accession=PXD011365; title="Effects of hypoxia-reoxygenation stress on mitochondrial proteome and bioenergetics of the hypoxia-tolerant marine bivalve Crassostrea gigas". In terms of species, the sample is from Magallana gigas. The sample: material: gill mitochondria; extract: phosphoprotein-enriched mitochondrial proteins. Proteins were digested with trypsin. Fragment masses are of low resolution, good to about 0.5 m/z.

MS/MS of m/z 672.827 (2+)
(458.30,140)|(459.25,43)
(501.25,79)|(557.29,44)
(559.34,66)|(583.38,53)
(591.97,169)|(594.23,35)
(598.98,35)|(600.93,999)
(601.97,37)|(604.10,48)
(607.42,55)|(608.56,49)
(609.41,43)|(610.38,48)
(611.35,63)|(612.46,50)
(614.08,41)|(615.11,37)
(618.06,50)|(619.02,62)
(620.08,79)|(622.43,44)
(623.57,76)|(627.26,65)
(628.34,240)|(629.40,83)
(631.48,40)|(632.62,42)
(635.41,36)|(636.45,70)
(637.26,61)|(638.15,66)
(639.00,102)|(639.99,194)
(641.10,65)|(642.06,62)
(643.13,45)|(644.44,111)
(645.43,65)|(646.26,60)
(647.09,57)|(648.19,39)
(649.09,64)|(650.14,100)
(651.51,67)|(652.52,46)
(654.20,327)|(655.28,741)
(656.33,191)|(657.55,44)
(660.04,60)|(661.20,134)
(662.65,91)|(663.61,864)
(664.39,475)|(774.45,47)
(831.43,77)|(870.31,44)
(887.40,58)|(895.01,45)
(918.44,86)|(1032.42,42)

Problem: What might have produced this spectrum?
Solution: GSPANSGTNTPVSR (prob. 99%)

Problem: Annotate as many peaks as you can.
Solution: 458.30 (y4), 559.34 (y5), 774.45 (y7), 831.43 (y8), 918.44 (y9), 1032.42 (y10), 600.93 (y12(2+)), 644.44 (y13(2+)), 887.40 (b10), 591.97 (y12-18(2+)), 654.20 (b8-18), 870.31 (b10-17), 655.28 (b8-17 or y6-18), 663.61 (parent-18(2+)), 459.25 (y4 M+1)